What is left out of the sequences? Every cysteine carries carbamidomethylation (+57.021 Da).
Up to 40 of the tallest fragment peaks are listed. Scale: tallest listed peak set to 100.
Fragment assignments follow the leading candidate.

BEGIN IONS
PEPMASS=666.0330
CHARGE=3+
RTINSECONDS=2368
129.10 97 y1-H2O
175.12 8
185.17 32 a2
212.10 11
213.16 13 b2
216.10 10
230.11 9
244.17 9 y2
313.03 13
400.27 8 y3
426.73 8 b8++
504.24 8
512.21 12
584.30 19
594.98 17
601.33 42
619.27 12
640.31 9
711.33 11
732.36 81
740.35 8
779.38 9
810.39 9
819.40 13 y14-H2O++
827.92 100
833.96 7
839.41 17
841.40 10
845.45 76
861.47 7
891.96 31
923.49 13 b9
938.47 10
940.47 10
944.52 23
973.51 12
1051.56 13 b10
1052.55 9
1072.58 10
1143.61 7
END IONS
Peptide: LVKPNANDAQVLM[Oxidation]WRPK
Probability: 0.90
Modified residues: oxidation on M13 | Explained intensity: 25% | Precursor neutral mass: 1995.077 Da

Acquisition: The specimen is from Homo sapiens. Fragmentation | HCD.